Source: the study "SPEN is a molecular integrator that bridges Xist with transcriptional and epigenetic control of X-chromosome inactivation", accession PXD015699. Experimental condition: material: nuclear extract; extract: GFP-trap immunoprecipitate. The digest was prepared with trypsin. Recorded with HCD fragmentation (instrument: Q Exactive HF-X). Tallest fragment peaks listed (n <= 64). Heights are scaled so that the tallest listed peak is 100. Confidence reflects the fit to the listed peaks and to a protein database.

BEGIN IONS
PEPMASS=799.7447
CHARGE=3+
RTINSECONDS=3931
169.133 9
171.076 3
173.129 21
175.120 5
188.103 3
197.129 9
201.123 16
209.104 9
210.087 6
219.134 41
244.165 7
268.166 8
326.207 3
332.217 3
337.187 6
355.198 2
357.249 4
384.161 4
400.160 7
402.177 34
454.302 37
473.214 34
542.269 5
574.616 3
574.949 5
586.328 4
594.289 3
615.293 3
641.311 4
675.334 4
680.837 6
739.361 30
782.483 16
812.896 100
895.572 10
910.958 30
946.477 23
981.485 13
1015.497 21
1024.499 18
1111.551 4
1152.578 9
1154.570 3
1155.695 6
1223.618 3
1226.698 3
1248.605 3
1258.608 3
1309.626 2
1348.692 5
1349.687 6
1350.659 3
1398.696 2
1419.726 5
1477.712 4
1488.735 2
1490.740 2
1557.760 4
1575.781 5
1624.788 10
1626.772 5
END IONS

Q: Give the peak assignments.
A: 169.133 [internal-PV-CO]; 197.129 [internal-PV]; 201.123 [y2-H2O]; 209.104 [internal-HA]; 219.134 [y2]; 268.166 [internal-PVA]; 332.217 [y3]; 355.198 [internal-PVAS]; 402.177 [b3]; 473.214 [b4]; 675.334 [b12²⁺]; 739.361 [b13²⁺]; 812.896 [b14²⁺]; 910.958 [b16²⁺]; 946.477 [b17²⁺]; 981.485 [b18-NH3²⁺]; 1024.499 [b19-H2O²⁺]; 1111.551 [b10]; 1248.605 [b11]; 1477.712 [b13]; 1624.788 [b14]

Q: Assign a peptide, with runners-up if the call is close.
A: TYHAPAQQLTHTQFPVASSISL
Certainty: very high, 99%
Other contenders: none

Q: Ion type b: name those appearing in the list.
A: b3, b4, b10, b11, b12, b13, b14, b16 and b17.

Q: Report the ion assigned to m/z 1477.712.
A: The ion b13 gives the peak at m/z 1477.712; it corresponds to the first 13 residues (TYHAPAQQLTHTQ), charge 1+.

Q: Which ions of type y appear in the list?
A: y2 and y3.